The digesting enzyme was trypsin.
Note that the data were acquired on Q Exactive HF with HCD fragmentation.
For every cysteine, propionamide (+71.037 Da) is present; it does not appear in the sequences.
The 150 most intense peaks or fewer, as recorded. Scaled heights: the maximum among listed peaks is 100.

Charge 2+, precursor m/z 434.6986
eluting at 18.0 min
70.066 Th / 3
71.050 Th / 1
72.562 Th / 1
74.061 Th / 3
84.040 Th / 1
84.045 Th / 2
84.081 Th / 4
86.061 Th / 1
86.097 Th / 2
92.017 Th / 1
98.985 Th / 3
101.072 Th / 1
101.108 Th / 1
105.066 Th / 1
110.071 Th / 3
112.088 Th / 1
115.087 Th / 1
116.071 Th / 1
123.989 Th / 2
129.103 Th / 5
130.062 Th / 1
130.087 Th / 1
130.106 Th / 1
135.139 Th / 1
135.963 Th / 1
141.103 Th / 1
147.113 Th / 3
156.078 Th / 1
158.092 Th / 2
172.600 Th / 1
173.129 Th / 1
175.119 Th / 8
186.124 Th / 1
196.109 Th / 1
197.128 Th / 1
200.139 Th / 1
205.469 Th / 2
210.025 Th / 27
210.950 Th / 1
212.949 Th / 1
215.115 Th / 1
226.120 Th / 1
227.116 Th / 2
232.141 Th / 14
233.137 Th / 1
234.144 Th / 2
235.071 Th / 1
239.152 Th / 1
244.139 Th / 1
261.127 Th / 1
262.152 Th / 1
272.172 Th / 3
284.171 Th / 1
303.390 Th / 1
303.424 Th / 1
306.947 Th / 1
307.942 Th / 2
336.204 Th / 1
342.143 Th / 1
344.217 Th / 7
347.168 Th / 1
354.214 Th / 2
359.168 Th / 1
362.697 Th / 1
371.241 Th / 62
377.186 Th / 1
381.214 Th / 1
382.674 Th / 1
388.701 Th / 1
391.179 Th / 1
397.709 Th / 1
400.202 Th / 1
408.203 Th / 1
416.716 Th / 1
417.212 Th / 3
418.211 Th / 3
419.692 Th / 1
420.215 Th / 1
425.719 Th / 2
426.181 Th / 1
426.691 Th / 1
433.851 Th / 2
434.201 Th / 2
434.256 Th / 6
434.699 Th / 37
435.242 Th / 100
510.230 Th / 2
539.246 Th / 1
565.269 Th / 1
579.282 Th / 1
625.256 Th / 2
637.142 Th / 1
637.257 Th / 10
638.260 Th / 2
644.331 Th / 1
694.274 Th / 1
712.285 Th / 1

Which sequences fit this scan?
- SRDYN(+0.98)GR, 0.99

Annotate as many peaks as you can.
112.088 immonium R-NH3, 158.092 y1-NH3, 175.119 y1, 215.115 y2-NH3, 227.116 b2-NH3, 232.141 y2, 244.139 b2, 342.143 b3-NH3, 347.168 y3, 359.168 b3, 382.674 y6-NH3²⁺, 391.179 y6²⁺, 426.181 parent-NH3²⁺, 434.699 parent²⁺, 510.230 y4, 625.256 y5, 637.257 b5, 638.260 b5+i, 694.274 b6

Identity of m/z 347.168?
The peak at m/z 347.168 is y3: the last 3 residues (NGR), charge 1+.

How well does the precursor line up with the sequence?
Calculation gives m/z 434.6990, hence an error of -1.0 ppm.

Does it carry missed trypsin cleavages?
The number of missed sites is 1: after R2.